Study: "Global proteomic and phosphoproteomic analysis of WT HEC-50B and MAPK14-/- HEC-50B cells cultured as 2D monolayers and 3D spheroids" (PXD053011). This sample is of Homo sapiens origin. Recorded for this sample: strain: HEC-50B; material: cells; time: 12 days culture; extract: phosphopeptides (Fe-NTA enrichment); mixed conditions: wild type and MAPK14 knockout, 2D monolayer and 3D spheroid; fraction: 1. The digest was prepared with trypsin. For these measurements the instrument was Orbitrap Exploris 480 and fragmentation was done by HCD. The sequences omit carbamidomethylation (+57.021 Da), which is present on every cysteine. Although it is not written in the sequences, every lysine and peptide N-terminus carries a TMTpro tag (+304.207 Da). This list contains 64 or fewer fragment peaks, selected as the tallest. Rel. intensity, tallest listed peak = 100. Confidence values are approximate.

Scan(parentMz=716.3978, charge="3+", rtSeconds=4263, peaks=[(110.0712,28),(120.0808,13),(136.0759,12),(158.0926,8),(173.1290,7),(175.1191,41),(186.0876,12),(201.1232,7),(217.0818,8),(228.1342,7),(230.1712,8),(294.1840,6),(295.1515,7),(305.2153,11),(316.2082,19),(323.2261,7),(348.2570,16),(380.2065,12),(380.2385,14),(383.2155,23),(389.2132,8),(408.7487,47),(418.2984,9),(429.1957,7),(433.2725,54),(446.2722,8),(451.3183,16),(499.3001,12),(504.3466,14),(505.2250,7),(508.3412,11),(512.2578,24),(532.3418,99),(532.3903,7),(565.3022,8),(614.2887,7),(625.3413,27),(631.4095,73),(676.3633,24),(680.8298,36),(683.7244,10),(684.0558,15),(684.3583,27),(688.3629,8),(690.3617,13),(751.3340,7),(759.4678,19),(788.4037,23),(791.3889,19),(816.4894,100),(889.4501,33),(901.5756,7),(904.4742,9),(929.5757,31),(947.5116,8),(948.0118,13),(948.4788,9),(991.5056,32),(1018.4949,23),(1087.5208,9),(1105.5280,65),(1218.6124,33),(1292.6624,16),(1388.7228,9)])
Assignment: QVVQGLLSETYLEAHR
Confidence in the match: high, 99%
Modified residues: only the fixed ones
Calculated mass: 2146.1707 Da
Matched intensity: 62%
Protein match: DNA replication licensing factor MCM7 (MCM7, P33993)
Order not fixed by the main ion series: A14-H15
Interpreted peaks: imm(H) 110.0712, imm(Y) 136.0759, y1-NH3 158.0926, int. LS-CO 173.1290, y1 175.1191, int. QG 186.0876, int. LS 201.1232, int. SE 217.0818, int. VQ 228.1342, y2-NH3 295.1515, tag ion 305.2153, y3 383.2155, b1 433.2725, a2 504.3466, y4 512.2578, b2 532.3418, y5 625.3413, b3 631.4095, b4 759.4678, y6 788.4037, b5 816.4894, y7 889.4501, a6 901.5756, b6 929.5757, y8 1018.4949, y9-H2O 1087.5208, y9 1105.5280, y10 1218.6124, y12 1388.7228